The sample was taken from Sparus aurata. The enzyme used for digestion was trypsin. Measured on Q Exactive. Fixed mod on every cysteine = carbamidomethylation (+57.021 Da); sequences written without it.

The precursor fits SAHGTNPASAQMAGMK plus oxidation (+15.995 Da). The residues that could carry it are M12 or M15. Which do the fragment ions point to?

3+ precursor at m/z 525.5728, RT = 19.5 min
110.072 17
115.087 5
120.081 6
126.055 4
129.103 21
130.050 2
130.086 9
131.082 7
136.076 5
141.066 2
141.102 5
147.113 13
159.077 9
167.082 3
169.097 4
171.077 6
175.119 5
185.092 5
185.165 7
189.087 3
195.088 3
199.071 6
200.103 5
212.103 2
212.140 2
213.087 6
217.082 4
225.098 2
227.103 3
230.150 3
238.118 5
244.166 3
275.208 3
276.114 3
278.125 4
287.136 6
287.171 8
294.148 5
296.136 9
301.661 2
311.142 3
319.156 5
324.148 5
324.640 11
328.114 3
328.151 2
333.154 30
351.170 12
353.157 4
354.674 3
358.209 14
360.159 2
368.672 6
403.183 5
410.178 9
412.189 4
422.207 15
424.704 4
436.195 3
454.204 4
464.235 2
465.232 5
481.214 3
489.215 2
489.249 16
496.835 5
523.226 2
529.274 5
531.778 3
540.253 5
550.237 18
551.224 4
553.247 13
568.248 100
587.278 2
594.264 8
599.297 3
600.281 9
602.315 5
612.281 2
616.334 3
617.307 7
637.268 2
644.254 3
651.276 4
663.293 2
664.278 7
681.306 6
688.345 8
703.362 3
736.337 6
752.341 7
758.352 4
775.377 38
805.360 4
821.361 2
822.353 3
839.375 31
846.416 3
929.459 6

M15 carries the modification: SAHGTNPASAQMAGM(ox)K. The modification must be on M15, not on M12, to fit y2 at 294.148, y3 at 351.170 and y4 at 422.207.

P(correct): 99%
Fragment matches:
m/z 147.113: y1
m/z 294.148: y2
m/z 351.170: y3
m/z 422.207: y4
m/z 553.247: y5
m/z 681.306: y6
m/z 752.341: y7
m/z 839.375: y8
m/z 159.077: b2
m/z 296.136: b3
m/z 353.157: b4
m/z 454.204: b5
m/z 568.248: b6
m/z 333.154: b7++
m/z 736.337: b8
m/z 368.672: b8++
m/z 412.189: b9++
m/z 129.103: y1-H2O
m/z 130.086: y1-NH3
m/z 230.150: y2-CH4SO
m/z 287.171: y3-CH4SO
m/z 358.209: y4-CH4SO
m/z 489.249: y5-CH4SO
m/z 617.307: y6-CH4SO
m/z 664.278: y6-NH3
m/z 688.345: y7-CH4SO
m/z 775.377: y8-CH4SO
m/z 821.361: y8-H2O
m/z 822.353: y8-NH3
m/z 846.416: y9-CH4SO
m/z 141.066: b2-H2O
m/z 278.125: b3-H2O
m/z 436.195: b5-H2O
m/z 550.237: b6-H2O
m/z 551.224: b6-NH3
m/z 276.114: b6-NH3++
m/z 324.148: b7-H2O++
m/z 324.640: b7-NH3++
m/z 360.159: b8-NH3++
m/z 805.360: b9-H2O
m/z 403.183: b9-H2O++
m/z 131.082: a2
m/z 540.253: a6
m/z 141.102: internal-PA-CO
m/z 169.097: internal-PA
m/z 195.088: internal-HG
m/z 200.103: internal-AQ
m/z 212.103: internal-NP
m/z 287.136: internal-SAQ
m/z 410.178: internal-HGTN
m/z 110.072: immonium H